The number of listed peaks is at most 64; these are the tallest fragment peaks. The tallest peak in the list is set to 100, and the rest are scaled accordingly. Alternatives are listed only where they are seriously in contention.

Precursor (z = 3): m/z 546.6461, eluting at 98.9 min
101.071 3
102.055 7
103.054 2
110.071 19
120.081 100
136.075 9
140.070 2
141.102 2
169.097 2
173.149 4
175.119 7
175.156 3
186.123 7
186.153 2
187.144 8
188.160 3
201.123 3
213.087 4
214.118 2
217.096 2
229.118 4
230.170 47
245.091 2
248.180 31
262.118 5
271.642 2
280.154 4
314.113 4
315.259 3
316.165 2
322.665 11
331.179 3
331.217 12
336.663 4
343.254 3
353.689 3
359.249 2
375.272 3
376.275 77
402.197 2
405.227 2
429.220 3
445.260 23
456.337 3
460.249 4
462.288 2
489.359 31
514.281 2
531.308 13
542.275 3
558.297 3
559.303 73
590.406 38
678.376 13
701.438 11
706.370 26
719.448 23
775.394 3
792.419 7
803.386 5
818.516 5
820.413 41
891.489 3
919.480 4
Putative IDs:
- [TMT6plex]-TNNFNVETLK[TMT6plex] | 0.99
Mods: a TMT 6/10/11-plex tag on the N-terminus and a TMT 6/10/11-plex tag on K10 | Molecular formula: C67[13C]8H122N16[15N]2O22 | Monoisotopic mass: 1636.9190 Da | Precursor mass error: -1.6 ppm | Cleavages seen: 9 of 9 | Precursor neutral mass: 1636.916 Da | Residues the ladder does not order: none
Ion assignments: {"102.06": "imm. E", "120.08": "imm. F", "186.12": "internal-NV-CO", "201.12": "internal-VE-CO", "214.12": "internal-NV", "229.12": "internal-VE", "230.17": "cleaved tag", "262.12": "internal-NF", "331.22": "b1", "359.25": "y1-NH3", "376.28": "y1", "445.26": "b2", "489.36": "y2", "531.31": "a3", "542.28": "b3-NH3", "559.30": "b3", "590.41": "y3", "678.38": "a4", "701.44": "y4-H2O", "706.37": "b4", "719.45": "y4", "792.42": "a5", "803.39": "b5-NH3", "818.52": "y5", "820.41": "b5", "891.49": "a6", "919.48": "b6"}

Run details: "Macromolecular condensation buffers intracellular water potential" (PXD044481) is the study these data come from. The material is from Mus musculus. Sample details: material: primary lung fibroblasts; tmt channels: control, hypoosmotic, hyperosmotic, low temperature, high temperature (duplicates) mixed in one run. Digestion was done with trypsin. MS/MS on Q Exactive, fragmentation by HCD.